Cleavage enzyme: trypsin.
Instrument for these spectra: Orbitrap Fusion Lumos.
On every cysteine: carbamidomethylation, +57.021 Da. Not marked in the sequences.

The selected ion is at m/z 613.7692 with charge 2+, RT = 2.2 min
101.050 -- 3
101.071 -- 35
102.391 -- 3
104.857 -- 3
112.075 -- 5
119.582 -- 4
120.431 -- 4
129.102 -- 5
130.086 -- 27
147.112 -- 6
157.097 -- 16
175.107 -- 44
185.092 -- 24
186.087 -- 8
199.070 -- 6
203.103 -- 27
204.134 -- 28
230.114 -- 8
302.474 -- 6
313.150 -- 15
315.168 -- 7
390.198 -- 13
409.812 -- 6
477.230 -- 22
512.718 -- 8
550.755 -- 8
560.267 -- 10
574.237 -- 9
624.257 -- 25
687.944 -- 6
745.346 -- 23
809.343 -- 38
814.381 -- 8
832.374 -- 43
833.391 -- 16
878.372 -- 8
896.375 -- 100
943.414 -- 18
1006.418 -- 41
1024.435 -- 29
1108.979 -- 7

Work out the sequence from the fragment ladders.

Given a precursor m/z of 613.7692 and a charge of 2+, the neutral mass equals 1225.524 Da.

y ions read from the C-terminal end; the starting point is water plus a proton (19.018):
y1 147.112: +128.094 = K
y2 204.134: +57.022 = G
y 390.198: +186.064 = perhaps W, or A + D, or E + G (order unknown)
y 477.230: +87.032 = S
y 624.257: +147.027 = M(+15.99)
y 809.343: +185.086 = perhaps A + N, or G + Q (order unknown)
y 896.375: +87.032 = S
y 1024.435: +128.060 = Q
From the end of the y ladder to the whole peptide (MH+): 202.10 = perhaps A + M, or T + T (order unknown)

What the steps support is {202.10}QS{185.086}M[+15.9949]S{186.064}GK; they leave the rest open.

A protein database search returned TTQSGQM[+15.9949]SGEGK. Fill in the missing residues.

The gap of 202.10 is TT, calculated 202.095.
The gap of 185.086 is GQ, calculated 185.080.
The gap of 186.064 is GE, calculated 186.064.
The peptide's calculated mass is 1225.524 Da.

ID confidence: very high
Explained peaks:
147.112 → y1 +K
204.134 → y2 +G
390.198 → y4 +GE
477.230 → y5 +S
624.257 → y6 +M[+15.9949]
809.343 → y8 +GQ
896.375 → y9 +S
1024.435 → y10 +Q
512.718 → y10²⁺
203.103 → b2 +TT
129.102 → y1-H2O
130.086 → y1-NH3
315.168 → y3-H2O
560.267 → y6-CH4SO
745.346 → y8-CH4SO
832.374 → y9-CH4SO
878.372 → y9-H2O
1006.418 → y10-H2O
185.092 → b2-H2O
313.150 → b3-H2O
175.107 → a2
186.087 → internal GQ
230.114 → internal TQ
101.071 → immonium Q